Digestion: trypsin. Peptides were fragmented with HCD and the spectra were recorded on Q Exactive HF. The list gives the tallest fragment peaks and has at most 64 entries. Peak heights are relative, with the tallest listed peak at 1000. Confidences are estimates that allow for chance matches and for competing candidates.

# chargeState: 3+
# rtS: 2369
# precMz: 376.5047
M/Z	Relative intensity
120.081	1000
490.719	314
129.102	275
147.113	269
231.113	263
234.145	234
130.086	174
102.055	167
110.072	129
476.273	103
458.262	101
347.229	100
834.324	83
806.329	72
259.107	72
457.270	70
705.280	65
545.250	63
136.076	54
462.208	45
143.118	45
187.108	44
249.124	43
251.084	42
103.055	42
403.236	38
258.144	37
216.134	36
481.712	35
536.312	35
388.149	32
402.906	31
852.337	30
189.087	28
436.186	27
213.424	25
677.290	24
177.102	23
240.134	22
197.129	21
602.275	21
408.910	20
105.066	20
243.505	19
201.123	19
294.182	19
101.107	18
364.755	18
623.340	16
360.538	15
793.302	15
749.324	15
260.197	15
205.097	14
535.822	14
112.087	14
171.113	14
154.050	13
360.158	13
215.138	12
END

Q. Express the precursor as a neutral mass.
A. The m/z less the proton mass (1.00728), all multiplied by 3, is 1126.492 Da.

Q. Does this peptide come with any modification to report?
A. No modification to report.

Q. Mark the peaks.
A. [(147.113, "y1"), (436.186, "y4"), (462.208, "y8++"), (490.719, "y9++"), (205.097, "b2"), (129.102, "y1-H2O"), (130.086, "y1-NH3"), (258.144, "y2-H2O"), (793.302, "y7-NH3"), (481.712, "y9-H2O++"), (177.102, "a2"), (143.118, "GI-CO internal"), (171.113, "GI internal"), (101.107, "imm(K)"), (102.055, "imm(E)"), (112.087, "imm(R-NH3)"), (120.081, "imm(F)")]

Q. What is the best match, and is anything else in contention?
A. FGIRCDGCEK (prob. 0.99)

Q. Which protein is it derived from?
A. Actin-binding LIM protein 2 (Ablim2, Q8BL65), residues 208 to 217.

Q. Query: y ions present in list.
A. y1, y4, y8 and y9.

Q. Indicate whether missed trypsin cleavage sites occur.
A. Yes, 1; the enzyme did not cut after R4.